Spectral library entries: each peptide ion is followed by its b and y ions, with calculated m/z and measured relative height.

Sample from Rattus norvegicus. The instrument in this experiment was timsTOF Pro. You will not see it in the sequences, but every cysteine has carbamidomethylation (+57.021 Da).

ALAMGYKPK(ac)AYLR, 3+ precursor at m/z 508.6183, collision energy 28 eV
256.166=0.17 [b3]
288.203=0.16 [y2]
395.235=0.28 [y6^2+]
451.266=0.20 [y3]
459.282=0.23 [y7^2+]
522.303=0.10 [y4]
537.294=0.37 [b10^2+]
540.814=0.34 [y8^2+]
569.324=0.61 [y9^2+]
634.845=0.63 [y10^2+]
670.363=1.00 [y11^2+]
692.409=0.18 [y5]
726.905=0.07 [y12^2+]
789.462=0.40 [y6]
917.557=0.08 [y7]
1080.620=0.12 [y8]

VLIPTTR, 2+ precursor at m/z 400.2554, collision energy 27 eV
276.167=0.63 [y2]
377.214=0.42 [y3]
474.267=1.00 [y4]
587.351=0.38 [y5]
700.435=0.46 [y6]

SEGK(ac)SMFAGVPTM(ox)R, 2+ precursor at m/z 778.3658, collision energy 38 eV
217.082=0.47 [b2]
322.154=0.37 [y2]
423.202=0.74 [y3]
444.209=0.13 [b4]
520.255=1.00 [y4]
531.241=0.25 [b5]
619.323=0.35 [y5]
662.281=0.31 [b6]
676.345=0.34 [y6]
747.382=0.26 [y7]
809.350=0.38 [b7]
880.387=0.13 [b8]
894.450=0.82 [y8]
937.408=0.28 [b9]
1025.491=0.23 [y9]
1036.477=0.21 [b10]
1112.523=0.47 [y10]
1381.613=0.18 [b13]

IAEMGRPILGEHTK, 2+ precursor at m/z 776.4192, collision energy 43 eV
571.283=0.95 [y5]
658.334=0.68 [b6]
684.367=0.60 [y6]
868.471=0.40 [b8]
894.504=0.63 [y8]
981.555=0.65 [b9]
1167.619=1.00 [b11]
1304.678=0.28 [b12]

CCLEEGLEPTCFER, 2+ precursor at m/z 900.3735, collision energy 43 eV
304.162=0.05 [y2]
321.069=0.56 [b2]
434.153=0.34 [b3]
451.230=0.21 [y3]
563.195=0.92 [b4]
611.261=0.47 [y4]
692.238=1.00 [b5]
712.308=0.15 [y5]
749.259=0.36 [b6]
809.361=0.83 [y6]
862.343=0.47 [b7]
938.404=0.37 [y7]
991.386=0.32 [b8]
1051.488=0.45 [y8]
1108.509=0.39 [y9]
1189.486=0.27 [b10]
1237.552=0.44 [y10]
1349.517=0.04 [b11]
1366.594=0.21 [y11]
1479.678=0.21 [y12]

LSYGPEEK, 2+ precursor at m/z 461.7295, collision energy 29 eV
405.198=0.41 [y3]
502.251=0.38 [y4]
559.272=0.87 [y5]
722.336=1.00 [y6]
809.368=0.51 [y7]

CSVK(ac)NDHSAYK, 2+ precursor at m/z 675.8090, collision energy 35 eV
248.070=0.66 [b2]
310.176=0.20 [y2]
347.138=0.75 [b3]
381.213=0.60 [y3]
468.245=0.48 [y4]
517.244=0.48 [b4]
605.304=1.00 [y5]
631.287=0.31 [b5]
720.331=0.48 [y6]
746.314=0.53 [b6]
834.374=0.71 [y7]
883.373=0.36 [b7]
970.405=0.39 [b8]
1004.480=0.52 [y8]
1041.442=0.93 [b9]
1103.548=0.42 [y9]
1190.580=0.21 [y10]

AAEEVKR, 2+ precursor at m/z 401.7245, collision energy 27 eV
303.214=0.16 [y2]
401.167=0.28 [b4]
402.282=0.46 [y3]
500.235=0.12 [b5]
531.325=0.71 [y4]
660.367=1.00 [y5]
731.405=0.28 [y6]

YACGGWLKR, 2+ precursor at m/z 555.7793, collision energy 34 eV
395.138=1.00 [b3]
416.298=0.18 [y3]
452.160=0.18 [b4]
602.377=0.86 [y4]
659.399=0.46 [y5]
695.261=0.43 [b6]
716.420=0.94 [y6]
876.451=0.64 [y7]
947.488=0.38 [y8]

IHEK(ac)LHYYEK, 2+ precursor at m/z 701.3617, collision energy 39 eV
251.150=0.69 [b2]
276.155=0.48 [y2]
380.193=1.00 [b3]
439.219=0.53 [y3]
550.298=0.89 [b4]
602.282=0.72 [y4]
663.382=0.48 [b5]
739.341=0.40 [y5]
800.441=0.58 [b6]
852.425=0.34 [y6]
963.505=0.55 [b7]
1022.531=0.40 [y7]
1126.568=0.37 [b8]
1151.573=0.59 [y8]
1255.611=0.48 [b9]
1288.632=0.35 [y9]

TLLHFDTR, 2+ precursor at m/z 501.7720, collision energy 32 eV
215.139=0.94 [b2]
276.167=0.82 [y2]
465.282=0.20 [b4]
538.262=0.62 [y4]
675.321=1.00 [y5]
727.377=0.44 [b6]
788.405=0.66 [y6]

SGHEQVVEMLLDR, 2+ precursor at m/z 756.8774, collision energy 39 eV
282.120=1.00 [b3]
411.162=0.46 [b4]
516.314=0.61 [y4]
539.221=0.39 [b5]
647.354=0.47 [y5]
737.358=0.08 [b7]
776.397=0.47 [y6]
866.400=0.18 [b8]
875.466=0.30 [y7]
974.534=0.40 [y8]
997.441=0.36 [b9]
1102.593=0.43 [y9]
1231.635=0.21 [y10]

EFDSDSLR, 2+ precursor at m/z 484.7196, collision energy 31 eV
375.235=0.34 [y3]
490.262=0.39 [y4]
577.294=1.00 [y5]
692.321=0.63 [y6]
839.389=0.26 [y7]

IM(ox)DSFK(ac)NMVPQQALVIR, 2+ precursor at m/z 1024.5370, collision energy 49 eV
261.127=0.38 [b2]
288.203=0.08 [y2]
387.271=0.24 [y3]
500.355=0.24 [y4]
571.393=0.34 [y5]
699.451=0.28 [y6]
780.360=0.25 [b6]
827.510=0.11 [y7]
894.403=0.41 [b7]
924.562=1.00 [y8]
1023.631=0.25 [y9]
1025.443=0.10 [b8]
1124.511=0.22 [b9]
1154.671=0.03 [y10]
1268.714=0.22 [y11]